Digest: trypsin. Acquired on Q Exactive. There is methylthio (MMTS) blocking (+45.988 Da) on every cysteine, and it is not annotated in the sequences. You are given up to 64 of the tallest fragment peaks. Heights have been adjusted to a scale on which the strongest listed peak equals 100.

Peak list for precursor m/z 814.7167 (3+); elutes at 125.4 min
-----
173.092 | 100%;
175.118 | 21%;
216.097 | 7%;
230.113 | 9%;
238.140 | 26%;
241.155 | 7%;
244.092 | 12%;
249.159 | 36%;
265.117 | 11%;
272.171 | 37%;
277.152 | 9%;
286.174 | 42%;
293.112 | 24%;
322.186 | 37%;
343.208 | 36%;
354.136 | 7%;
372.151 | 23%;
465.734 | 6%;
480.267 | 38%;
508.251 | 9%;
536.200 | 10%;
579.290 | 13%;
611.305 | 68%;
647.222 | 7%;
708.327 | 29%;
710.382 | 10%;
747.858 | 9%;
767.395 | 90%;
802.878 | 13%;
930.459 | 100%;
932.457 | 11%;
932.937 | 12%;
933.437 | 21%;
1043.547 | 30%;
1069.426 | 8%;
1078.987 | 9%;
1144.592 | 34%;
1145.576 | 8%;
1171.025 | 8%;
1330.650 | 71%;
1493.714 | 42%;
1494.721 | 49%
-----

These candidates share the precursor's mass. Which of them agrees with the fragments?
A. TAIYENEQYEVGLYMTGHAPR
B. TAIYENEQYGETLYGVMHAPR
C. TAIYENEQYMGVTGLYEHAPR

Answer: B (TAIYENEQYGETLYGVMHAPR).

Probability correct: 0.99
Assigned peaks:
173.092 b2
175.118 y1
216.097 int EN-28
244.092 int EN
249.159 int IY-28
265.117 int YE-28
272.171 y2
277.152 int IY
286.174 b3
293.112 int YE
343.208 y3
372.151 int NEQ
465.734 y8^2
480.267 y4
536.200 int YENE
611.305 y5
710.382 y6
767.395 y7
802.878 y14-17^2
930.459 y8
932.937 y16^2
933.437 y16^2 iso1
1043.547 y9
1078.987 y18^2
1144.592 y10
1330.650 y12
1493.714 y13
1494.721 y13 iso1